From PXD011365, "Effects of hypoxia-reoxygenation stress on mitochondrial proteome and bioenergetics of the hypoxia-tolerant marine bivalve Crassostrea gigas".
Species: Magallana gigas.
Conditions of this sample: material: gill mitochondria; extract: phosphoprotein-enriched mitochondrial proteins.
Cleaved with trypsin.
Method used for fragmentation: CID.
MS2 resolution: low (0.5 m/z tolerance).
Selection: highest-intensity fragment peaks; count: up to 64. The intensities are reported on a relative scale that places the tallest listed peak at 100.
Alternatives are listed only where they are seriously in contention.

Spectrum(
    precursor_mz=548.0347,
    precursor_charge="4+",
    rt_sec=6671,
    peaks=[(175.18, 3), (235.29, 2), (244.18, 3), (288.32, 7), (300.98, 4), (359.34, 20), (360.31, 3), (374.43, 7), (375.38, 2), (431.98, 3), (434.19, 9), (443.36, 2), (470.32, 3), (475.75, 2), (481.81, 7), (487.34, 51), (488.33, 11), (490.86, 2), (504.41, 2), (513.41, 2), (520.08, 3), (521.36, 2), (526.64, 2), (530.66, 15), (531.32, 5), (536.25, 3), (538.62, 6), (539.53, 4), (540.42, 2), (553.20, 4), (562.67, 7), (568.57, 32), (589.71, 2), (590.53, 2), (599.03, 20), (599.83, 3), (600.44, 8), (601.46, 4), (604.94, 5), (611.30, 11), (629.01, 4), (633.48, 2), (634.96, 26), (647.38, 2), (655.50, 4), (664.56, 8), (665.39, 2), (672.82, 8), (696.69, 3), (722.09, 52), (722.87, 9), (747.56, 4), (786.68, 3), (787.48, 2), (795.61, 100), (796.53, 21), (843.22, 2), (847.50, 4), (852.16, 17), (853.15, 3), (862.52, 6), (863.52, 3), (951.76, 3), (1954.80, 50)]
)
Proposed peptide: NVKPEHYLNTMDFLQAIR (prob. 0.99)
Mods: none
Chemical formula: C98H153N27O28S
Monoisotopic mass: 2188.1099 Da
Cleavages seen: 9 of 17
Annotation:
| m/z | ion |
|---|---|
| 175.18 | y1 |
| 244.18 | y4(2+) |
| 288.32 | y2 |
| 300.98 | y5(2+) |
| 359.34 | y3 |
| 360.31 | y3+i |
| 374.43 | y6(2+) |
| 431.98 | y7(2+) |
| 470.32 | y4-NH3 |
| 487.34 | y4 |
| 488.33 | y4+i |
| 530.66 | b13(3+) |
| 568.57 | b14(3+) or b5 |
| 599.03 | b10(2+) |
| 600.44 | y5 |
| 601.46 | y5+i |
| 604.94 | y10(2+) |
| 611.30 | b15(3+) or y15-NH3(3+) |
| 634.96 | b16(3+) |
| 655.50 | b11-H2O(2+) |
| 664.56 | b11(2+) |
| 672.82 | b17(3+) |
| 722.09 | b12(2+) |
| 747.56 | y6 |
| 786.68 | b13-H2O(2+) |
| 795.61 | b13(2+) |
| 843.22 | b14-H2O(2+) |
| 852.16 | b14(2+) |
| 862.52 | y7 |
| 863.52 | y7+i |
| 951.76 | b16(2+) |